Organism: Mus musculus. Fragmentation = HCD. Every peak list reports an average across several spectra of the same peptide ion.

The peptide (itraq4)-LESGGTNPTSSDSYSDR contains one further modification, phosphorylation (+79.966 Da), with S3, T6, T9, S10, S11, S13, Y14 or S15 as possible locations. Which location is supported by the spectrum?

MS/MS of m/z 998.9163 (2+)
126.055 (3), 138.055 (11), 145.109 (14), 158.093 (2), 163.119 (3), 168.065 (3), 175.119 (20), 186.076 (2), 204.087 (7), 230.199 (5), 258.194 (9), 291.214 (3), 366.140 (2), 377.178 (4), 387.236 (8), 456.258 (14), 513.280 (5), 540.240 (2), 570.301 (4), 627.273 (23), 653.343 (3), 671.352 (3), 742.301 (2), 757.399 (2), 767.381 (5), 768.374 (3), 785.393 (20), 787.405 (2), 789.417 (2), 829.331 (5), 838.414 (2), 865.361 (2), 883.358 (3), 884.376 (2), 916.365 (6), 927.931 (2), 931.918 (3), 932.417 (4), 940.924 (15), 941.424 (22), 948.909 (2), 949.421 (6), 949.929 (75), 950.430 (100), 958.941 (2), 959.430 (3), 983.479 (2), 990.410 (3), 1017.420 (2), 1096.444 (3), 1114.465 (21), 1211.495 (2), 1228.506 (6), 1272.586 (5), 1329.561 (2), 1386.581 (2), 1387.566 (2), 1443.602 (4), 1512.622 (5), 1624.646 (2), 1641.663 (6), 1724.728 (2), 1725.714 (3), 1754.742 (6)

The location is S3: (itraq4)-LES(ph)GGTNPTSSDSYSDR. Modification at S3 explains y12 at 1329.561, y13 at 1386.581 and y14 at 1443.602; modification at T6 does not. Judged by y10 at 1114.465, y11 at 1228.506 and y14 at 1443.602, the fit is to S3 and not to T9. The evidence from y8 at 916.365, y10 at 1114.465 and y11 at 1228.506 fits S3 and not S10.

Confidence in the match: 99%
Marked peaks: 175.12 is y1, 377.18 is y3, 540.24 is y4, 627.27 is y5, 742.30 is y6, 829.33 is y7, 916.37 is y8, 1017.42 is y9, 1114.47 is y10, 1228.51 is y11, 1329.56 is y12, 1386.58 is y13, 1443.60 is y14, 258.19 is b1, 387.24 is b2, 883.36 is b7, 158.09 is y1-NH3, 1096.44 is y10-H2O, 1211.50 is y11-NH3, 1512.62 is y15-H3PO4, 1641.66 is y16-H3PO4, 456.26 is b3-H3PO4, 513.28 is b4-H3PO4, 570.30 is b5-H3PO4, 671.35 is b6-H3PO4, 785.39 is b7-H3PO4, 865.36 is b7-H2O, 1272.59 is b12-H3PO4, 1724.73 is b16-H3PO4, 230.20 is a1, 949.93 is parent-H3PO4²⁺, 990.41 is parent-NH3²⁺, 145.11 is whole tag, 884.38 is b7+i, 950.43 is parent-H3PO4²⁺+i, 1387.57 is y13+i, 1725.71 is b16-H3PO4+i